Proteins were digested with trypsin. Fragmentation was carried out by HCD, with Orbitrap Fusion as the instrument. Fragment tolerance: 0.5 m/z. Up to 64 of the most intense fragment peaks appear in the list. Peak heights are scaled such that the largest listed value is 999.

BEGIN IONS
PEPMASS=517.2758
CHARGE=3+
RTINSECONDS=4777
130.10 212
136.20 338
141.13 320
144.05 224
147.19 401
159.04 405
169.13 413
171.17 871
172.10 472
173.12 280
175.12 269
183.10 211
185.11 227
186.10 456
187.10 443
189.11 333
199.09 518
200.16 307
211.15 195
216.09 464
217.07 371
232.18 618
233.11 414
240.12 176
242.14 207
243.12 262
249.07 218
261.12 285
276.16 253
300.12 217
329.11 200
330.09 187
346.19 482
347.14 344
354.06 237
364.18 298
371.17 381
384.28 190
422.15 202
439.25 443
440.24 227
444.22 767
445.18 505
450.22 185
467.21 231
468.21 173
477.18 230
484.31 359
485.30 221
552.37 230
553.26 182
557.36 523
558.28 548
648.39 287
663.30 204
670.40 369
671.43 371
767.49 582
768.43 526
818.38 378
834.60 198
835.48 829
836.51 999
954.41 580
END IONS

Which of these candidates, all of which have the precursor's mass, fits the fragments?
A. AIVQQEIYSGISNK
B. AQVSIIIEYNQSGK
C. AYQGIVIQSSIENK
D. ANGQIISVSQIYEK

The answer is D, ANGQIISVSQIYEK.

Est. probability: 99%
Explained peaks: 130.10 is y1-NH3, 136.20 is imm(Y), 147.19 is y1, 186.10 is b2, 243.12 is b3, 276.16 is y2, 371.17 is b4, 384.28 is y6 2+, 439.25 is y3, 467.21 is b5-NH3, 477.18 is y8 2+, 484.31 is b5, 552.37 is y4, 767.49 is y6